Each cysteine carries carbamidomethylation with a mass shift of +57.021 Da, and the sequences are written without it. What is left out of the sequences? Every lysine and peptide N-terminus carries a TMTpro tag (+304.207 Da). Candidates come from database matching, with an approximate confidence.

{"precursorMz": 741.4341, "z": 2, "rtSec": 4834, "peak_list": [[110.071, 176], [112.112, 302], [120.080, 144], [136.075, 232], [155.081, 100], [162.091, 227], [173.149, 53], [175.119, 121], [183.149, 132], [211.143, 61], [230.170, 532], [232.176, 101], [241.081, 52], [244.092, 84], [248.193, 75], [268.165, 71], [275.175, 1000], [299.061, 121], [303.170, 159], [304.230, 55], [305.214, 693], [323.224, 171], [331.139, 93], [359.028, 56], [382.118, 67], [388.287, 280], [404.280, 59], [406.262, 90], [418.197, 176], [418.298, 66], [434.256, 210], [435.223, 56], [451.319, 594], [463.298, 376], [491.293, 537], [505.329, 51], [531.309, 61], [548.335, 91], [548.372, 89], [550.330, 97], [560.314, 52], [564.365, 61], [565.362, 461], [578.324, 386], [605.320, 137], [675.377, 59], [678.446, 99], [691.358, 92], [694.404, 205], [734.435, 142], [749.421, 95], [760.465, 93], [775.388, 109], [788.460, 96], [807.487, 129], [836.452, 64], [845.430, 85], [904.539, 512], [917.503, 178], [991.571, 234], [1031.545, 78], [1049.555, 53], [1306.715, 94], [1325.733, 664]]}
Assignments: intact tag 305.214, y1 451.319, b1 491.293, y5 904.539, y2 565.362, b2 578.324, a1 463.298, y6 991.571, y3 694.404, b5 917.503, y4 807.487, a2 550.330, b4 788.460, a4 760.465, y2-NH3 548.335, b6 1031.545, b3 675.377, b2-H2O 560.314
Best hit: WSPLENK, confident
Mods: only the fixed ones | Elemental formula: C56[13C]14H110N12[15N]4O18 | Precursor mass error: +0.1 ppm | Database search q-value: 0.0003

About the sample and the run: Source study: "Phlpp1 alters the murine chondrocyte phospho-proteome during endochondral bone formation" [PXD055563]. The sample comes from Mus musculus. Sample conditions: material: chondrocytes; extract: total protein (unenriched); fraction: 01. Digested with trypsin. Instrument used: Orbitrap Fusion Lumos.